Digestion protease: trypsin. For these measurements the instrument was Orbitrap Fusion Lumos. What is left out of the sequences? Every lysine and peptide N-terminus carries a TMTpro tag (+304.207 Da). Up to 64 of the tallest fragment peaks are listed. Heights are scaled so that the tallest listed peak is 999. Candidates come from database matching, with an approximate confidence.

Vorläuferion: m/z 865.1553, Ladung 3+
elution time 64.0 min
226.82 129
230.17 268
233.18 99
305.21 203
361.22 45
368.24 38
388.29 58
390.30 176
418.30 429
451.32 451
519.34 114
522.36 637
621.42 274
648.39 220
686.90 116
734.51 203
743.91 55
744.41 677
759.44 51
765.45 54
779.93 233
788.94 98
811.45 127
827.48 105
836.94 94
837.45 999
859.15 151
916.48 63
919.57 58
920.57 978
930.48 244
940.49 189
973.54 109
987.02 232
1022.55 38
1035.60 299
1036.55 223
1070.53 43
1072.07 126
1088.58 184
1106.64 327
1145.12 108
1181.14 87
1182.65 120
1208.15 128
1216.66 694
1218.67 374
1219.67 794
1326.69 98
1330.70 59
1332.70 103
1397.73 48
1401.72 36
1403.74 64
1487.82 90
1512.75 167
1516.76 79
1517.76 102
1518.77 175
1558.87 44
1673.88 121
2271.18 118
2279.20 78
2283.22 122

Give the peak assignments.
cleaved tag 305.21
a1+ 390.30
b1+ 418.30
y1+ 451.32
b2+ 519.34
y2+ 522.36
y3+ 621.42
b3+ 648.39
b6++ 686.90
y4+ 734.51
b7++ 744.41
b8++ 779.93
b4+ 811.45
y10++ 827.48
b9++ 837.45
p-H2O+++ 859.15
y6+ 920.57
b11++ 930.48
b5+ 940.49
y12++ 973.54
b12++ 987.02
y7+ 1035.60
b13++ 1036.55
b14++ 1072.07
y14++ 1088.58
y8+ 1106.64
b7+ 1487.82
b8+ 1558.87
b9+ 1673.88

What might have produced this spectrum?
ITEYEKDAN(+0.98)GELVAK, probability 0.99

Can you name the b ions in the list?
b1, b2, b3, b4, b5, b6, b7, b8, b9, b11, b12, b13 and b14.

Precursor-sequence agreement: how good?
Computed m/z 865.1562, giving -1.1 ppm error.

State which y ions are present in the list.
y1, y2, y3, y4, y6, y7, y8, y10, y12 and y14.